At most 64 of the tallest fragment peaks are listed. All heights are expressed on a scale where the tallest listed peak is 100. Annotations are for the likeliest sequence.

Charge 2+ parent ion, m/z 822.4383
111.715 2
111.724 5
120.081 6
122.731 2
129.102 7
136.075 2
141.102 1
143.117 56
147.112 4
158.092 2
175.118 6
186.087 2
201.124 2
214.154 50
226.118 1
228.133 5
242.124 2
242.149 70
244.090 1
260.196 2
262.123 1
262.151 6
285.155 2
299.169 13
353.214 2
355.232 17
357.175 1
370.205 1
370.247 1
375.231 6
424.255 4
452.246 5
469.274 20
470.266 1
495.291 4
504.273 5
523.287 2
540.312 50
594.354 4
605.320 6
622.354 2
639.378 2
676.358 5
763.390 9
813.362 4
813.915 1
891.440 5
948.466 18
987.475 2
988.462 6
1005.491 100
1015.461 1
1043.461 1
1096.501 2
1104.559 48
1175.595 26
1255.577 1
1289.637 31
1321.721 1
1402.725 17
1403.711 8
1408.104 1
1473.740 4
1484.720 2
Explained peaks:
- 175.12: y1 +R
- 262.15: y2 +S
- 375.23: y3 +L
- 504.27: y4 +E
- 605.32: y5 +T
- 676.36: y6 +A
- 763.39: y7 +S
- 891.44: y8 +Q
- 948.47: y9 +G
- 1005.49: y10 +G
- 1104.56: y11 +V
- 1175.60: y12 +A
- 1289.64: y13 +N
- 1402.73: y14 +L
- 242.15: b2 +[Carbamidomethyl]-LA
- 355.23: b3 +L
- 469.27: b4 +N
- 540.31: b5 +A
- 639.38: b6 +V
- 158.09: y1-NH3
- 987.48: y10-H2O
- 988.46: y10-NH3
- 452.25: b4-NH3
- 523.29: b5-NH3
- 622.35: b6-NH3
- 143.12: a1
- 214.15: a2
- 813.92: prec-NH3++
- 186.09: int NA
- 201.12: int LS
- 228.13: int LN
- 285.16: int NAV
- 299.17: int ALN
- 370.21: int ALNA
Proposed sequence: [Carbamidomethyl]-LALNAVGGQSATELSR (likely, 65%)
Measured neutral mass: 1642.862 Da

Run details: Species in the dataset: Dictyostelium discoideum and Salmonella enterica subsp. enterica serovar Typhimurium str. 14028S. Experimental condition: fraction: gel slice 7. Peptides were generated by digestion with trypsin. Run on Q Exactive, fragmented with HCD.